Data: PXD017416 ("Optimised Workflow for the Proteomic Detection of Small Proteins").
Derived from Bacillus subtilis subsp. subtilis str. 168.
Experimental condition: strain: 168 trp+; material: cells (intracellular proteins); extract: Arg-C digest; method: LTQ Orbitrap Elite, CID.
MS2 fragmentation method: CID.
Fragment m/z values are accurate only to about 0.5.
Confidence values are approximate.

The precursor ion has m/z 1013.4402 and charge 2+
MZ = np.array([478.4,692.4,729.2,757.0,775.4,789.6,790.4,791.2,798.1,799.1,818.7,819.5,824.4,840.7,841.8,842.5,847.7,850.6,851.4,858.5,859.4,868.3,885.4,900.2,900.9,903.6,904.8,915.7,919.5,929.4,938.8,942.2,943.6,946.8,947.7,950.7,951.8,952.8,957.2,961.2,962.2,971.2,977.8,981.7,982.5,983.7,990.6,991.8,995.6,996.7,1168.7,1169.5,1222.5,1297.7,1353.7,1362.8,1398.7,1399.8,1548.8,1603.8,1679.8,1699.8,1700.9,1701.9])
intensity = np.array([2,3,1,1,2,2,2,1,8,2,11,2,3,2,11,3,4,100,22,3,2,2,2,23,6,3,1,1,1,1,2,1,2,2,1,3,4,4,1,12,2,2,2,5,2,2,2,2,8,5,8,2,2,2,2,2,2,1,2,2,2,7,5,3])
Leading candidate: LNVPGM(+15.99)TEC(+57.02)PSC(+57.02)GEMKLS
Confidence: probable
Runners-up: -
Mods: oxidation on M6, carbamidomethylation on C9 and carbamidomethylation on C12; Elemental formula: C81H136N22O30S4; Theoretical neutral mass: 2024.8676 Da; Precursor error: -0.8 ppm; Intensity explained: 54%; Cleavages seen: 6 of 17; Protein: Large ribosomal subunit protein bL32 (rpmF, O34687); Location: 22-39; Protein's organism: Bacillus subtilis; Neutral mass: 2024.866 Da; Termini: one end was not made by the enzyme
Fragment annotation: 850.6 [y15 2+]; 900.2 [y16 2+]; 961.2 [b17 2+]; 841.8 [y15-H2O 2+ or b8-NH3]; 1168.7 [y10]; 1699.8 [y15]; 1700.9 [y15 13C]; 858.5 [b8]; 824.4 [y7]; 1297.7 [y11]; 859.4 [b8 13C]; 1169.5 [y10 13C]